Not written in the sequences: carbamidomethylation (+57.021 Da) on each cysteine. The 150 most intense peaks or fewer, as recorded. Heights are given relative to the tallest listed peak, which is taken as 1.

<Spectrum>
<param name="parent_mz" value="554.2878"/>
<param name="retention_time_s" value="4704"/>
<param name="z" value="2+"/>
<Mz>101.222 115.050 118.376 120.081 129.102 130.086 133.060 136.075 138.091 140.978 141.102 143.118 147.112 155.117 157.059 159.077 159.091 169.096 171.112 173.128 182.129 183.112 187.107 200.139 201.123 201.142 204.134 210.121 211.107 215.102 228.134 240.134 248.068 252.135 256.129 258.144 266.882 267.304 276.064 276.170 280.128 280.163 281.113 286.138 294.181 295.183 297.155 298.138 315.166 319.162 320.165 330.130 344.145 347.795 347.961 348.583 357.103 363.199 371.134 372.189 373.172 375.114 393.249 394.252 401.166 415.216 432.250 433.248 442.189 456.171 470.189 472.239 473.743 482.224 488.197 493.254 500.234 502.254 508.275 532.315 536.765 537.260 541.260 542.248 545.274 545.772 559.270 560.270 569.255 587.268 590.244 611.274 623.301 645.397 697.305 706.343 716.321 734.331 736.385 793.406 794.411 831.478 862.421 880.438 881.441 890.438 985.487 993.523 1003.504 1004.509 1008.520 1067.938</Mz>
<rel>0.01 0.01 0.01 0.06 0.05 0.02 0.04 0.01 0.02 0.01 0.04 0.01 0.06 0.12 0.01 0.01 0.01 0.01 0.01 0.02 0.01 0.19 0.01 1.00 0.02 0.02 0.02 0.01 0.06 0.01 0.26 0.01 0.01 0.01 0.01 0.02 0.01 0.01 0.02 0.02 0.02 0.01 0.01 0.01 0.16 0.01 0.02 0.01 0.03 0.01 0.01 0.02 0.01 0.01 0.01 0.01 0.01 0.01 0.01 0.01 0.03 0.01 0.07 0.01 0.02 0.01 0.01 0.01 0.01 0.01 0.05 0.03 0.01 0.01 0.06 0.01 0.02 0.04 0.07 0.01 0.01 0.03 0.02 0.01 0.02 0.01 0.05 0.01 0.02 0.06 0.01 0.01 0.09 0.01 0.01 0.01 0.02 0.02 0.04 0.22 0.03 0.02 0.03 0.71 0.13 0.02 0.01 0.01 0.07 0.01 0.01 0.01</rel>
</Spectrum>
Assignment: NLSGLDDVFK, 99%
Mods: none
Formula: C49H78N12O17
Precursor error: +0.2 ppm
Explained intensity: 73%
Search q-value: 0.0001
Protein match: [phosphatase 2A protein]-leucine-carboxy methyltransferase (AXG93_1962s1680, A0A176WFC7)
Protein positions: 108-117
Precursor neutral mass: 1106.561 Da
Residues the ladder does not order: none
Peak assignments: 120.08 = immonium F; 129.10 = y1-H2O; 130.09 = y1-NH3; 143.12 = internal-GL-CO; 147.11 = y1; 171.11 = internal-GL; 173.13 = internal-LS-CO; 183.11 = internal-LS-H2O; 187.11 = internal-DV-CO; 200.14 = a2; 201.12 = internal-LS; 201.14 = a2 iso1; 210.12 = b2-H2O; 211.11 = b2-NH3; 215.10 = internal-DV; 228.13 = b2; 240.13 = internal-LSG-H2O; 258.14 = internal-LSG; 276.17 = y2-H2O; 286.14 = internal-GLD; 294.18 = y2; 295.18 = y2 iso1; 297.16 = b3-H2O; 298.14 = b3-NH3; 315.17 = b3; 330.13 = internal-DDV; 344.15 = internal-LDD; 372.19 = b4; 373.17 = internal-SGLD; 393.25 = y3; 394.25 = y3 iso1; 401.17 = internal-GLDD; 508.28 = y4; 623.30 = y5; 736.39 = y6; 793.41 = y7; 794.41 = y7 iso1; 862.42 = y8-H2O; 880.44 = y8; 881.44 = y8 iso1; 993.52 = y9

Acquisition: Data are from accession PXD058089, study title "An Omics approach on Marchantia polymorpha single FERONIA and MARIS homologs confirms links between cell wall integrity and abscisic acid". The sample derives from Marchantia polymorpha. The protein sample was treated with trypsin for digestion. Acquisition: HCD on Q Exactive Plus.